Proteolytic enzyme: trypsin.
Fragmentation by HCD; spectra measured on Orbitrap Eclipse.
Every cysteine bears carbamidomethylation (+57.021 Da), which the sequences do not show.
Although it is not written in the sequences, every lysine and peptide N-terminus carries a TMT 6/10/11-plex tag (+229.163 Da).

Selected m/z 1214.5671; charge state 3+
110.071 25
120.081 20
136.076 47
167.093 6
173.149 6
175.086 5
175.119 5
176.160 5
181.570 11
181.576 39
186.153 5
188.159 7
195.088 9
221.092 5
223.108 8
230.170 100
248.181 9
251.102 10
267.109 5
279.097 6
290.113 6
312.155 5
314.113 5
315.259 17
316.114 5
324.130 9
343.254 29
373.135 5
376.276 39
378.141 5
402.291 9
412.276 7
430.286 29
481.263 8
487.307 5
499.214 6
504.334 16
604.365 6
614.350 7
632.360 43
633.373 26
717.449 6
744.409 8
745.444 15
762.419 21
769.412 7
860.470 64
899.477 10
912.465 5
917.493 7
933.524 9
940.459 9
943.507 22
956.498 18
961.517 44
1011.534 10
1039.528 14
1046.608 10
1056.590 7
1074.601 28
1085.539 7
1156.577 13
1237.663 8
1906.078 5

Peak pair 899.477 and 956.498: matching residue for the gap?
Gap of 57.021 observed, consistent with residue mass 57.021 for glycine (G).

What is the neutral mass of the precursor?
3640.679 Da, obtained as 3 × (m/z − 1.00728).

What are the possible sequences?
LSW[Oxidation]IDTLYSNFSYGAEDYDAEGHEEQK
ID confidence: highly likely, 90%

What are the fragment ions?
- tag ion, 230.170
- b5, 860.470
- immonium Y, 136.076
- b6, 961.517
- b3, 632.360
- y1, 376.276
- b2, 430.286
- b1, 343.254
- b7, 1074.601
- y3, 633.373
- immonium H, 110.071
- b6-H2O, 943.507
- y4, 762.419
- immonium F, 120.081
- y6, 956.498
- a1, 315.259
- y2, 504.334
- b4, 745.444
- y8, 1156.577
- a7, 1046.608
- YS internal, 251.102
- y5, 899.477
- a6, 933.524
- a2, 402.291
- GH internal, 195.088
- EGH internal, 324.130
- b8, 1237.663
- YS-CO internal, 223.108
- y4-H2O, 744.409
- b7-H2O, 1056.590
- y7, 1085.539
- b3-H2O, 614.350
- b2-H2O, 412.276
- DY internal, 279.097
- a3, 604.365
- a4, 717.449
- GH-CO internal, 167.093
- SW[Oxidation] internal, 290.113
- AED internal, 316.114
- y2-NH3, 487.307
- GAED internal, 373.135
- YG internal, 221.092
- HE internal, 267.109

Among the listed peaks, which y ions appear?
y1, y2, y3, y4, y5, y6, y7 and y8.

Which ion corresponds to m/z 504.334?
The ion at m/z 504.334 is y2, corresponding to the last 2 residues (QK), charge 1+.

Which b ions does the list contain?
b1, b2, b3, b4, b5, b6, b7 and b8.

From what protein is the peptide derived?
Active breakpoint cluster region-related protein (Abr, Q5SSL4), residues 12 to 38.